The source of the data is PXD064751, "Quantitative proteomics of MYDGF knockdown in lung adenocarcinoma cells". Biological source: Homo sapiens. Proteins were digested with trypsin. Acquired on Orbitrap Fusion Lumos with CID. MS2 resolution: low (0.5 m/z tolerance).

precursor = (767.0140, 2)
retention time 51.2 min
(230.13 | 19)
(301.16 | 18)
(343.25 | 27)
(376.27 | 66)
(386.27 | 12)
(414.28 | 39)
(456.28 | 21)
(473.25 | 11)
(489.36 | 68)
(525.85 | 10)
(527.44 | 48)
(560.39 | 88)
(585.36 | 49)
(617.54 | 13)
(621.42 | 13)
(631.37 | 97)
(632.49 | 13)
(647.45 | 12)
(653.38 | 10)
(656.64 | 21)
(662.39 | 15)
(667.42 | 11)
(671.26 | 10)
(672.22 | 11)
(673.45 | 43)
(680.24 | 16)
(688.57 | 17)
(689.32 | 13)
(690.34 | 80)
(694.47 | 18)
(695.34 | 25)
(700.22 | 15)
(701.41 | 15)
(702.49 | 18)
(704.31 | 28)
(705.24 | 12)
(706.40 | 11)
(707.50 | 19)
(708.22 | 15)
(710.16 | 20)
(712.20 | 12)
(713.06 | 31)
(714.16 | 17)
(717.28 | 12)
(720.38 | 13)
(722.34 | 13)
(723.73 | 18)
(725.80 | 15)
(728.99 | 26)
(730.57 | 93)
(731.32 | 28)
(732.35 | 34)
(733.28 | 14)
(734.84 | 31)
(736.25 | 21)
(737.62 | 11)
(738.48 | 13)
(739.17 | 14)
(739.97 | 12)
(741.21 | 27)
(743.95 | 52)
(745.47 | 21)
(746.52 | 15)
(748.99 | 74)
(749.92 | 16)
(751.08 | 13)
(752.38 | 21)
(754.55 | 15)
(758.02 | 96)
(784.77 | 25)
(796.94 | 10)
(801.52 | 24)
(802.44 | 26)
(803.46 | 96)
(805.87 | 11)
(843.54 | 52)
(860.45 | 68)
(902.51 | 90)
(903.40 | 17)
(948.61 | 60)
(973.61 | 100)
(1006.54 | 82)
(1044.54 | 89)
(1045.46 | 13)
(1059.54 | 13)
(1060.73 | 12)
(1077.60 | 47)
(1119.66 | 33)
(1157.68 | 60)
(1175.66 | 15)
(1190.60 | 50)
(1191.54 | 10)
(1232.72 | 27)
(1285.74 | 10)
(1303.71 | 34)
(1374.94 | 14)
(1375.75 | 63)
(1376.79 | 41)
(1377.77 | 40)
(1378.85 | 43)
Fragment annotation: 376.27 is y1; 489.36 is y2; 560.39 is y3; 631.37 is y4; 730.57 is y5; 843.54 is y6; 1006.54 is y7; 1119.66 is y8; 1232.72 is y9; 301.16 is b1; 414.28 is b2; 527.44 is b3; 690.34 is b4; 803.46 is b5; 902.51 is b6; 973.61 is b7; 1044.54 is b8; 1157.68 is b9; 386.27 is a2; 662.39 is a4; 758.02 is precursor-H2O 2+; 632.49 is y4 M+1; 903.40 is b6 M+1; 1045.46 is b8 M+1
Candidate sequences: {"[TMT6plex]-ALLYLVAALK[TMT6plex]": "99%"}
Modifications: a TMT 6/10/11-plex tag on the N-terminus and a TMT 6/10/11-plex tag on K10
Calculated mass: 1532.0107 Da
Cleavages seen: 9 of 9
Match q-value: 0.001
Protein match: Fanconi anemia group G protein (FANCG, O15287)
Residues: 265-274
Organism: Homo sapiens
Observed mass: 1532.013 Da